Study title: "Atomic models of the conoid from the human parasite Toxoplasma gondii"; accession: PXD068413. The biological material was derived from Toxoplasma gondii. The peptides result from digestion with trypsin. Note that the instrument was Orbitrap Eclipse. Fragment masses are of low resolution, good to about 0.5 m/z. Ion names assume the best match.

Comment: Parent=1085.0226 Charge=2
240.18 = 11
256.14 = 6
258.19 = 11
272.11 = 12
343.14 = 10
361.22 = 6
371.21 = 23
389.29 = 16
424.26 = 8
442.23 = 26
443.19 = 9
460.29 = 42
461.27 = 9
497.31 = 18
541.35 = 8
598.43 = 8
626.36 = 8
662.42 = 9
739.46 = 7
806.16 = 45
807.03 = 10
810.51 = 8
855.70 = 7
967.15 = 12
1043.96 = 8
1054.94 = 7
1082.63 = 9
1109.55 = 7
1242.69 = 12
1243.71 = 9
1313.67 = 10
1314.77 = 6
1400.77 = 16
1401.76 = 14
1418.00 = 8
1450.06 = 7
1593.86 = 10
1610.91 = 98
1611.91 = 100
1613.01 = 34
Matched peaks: 272.11 b3-H2O | 361.22 a4 | 371.21 b4-H2O | 389.29 b4 | 442.23 b5-H2O | 443.19 b5-H2O isotope | 460.29 b5 | 461.27 b5 isotope | 497.31 y4 | 541.35 b6-H2O | 626.36 y5 | 739.46 y6 | 806.16 y15(2+) | 810.51 y7 | 855.70 y16(2+) | 1082.63 y10 | 1242.69 y11 | 1243.71 y11 isotope | 1313.67 y12 | 1314.77 y12 isotope | 1400.77 y13 | 1401.76 y13 isotope | 1593.86 y15-NH3 | 1610.91 y15 | 1611.91 y15 isotope
Candidate: DSSVAVPLSAC[+57.0215]SNAALEHANR
Confidence in the match: 99%
Next best: none
Calculated monoisotopic mass: 2168.0280 Da
Matched intensity: 77%
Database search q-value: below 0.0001
Source protein: Protein kinase (TGME49_231070, S8F667)
Residues: 468-488
Species: Toxoplasma gondii
Order taken from the database: D1-V4, P7-L8, S12-A14, H18-R21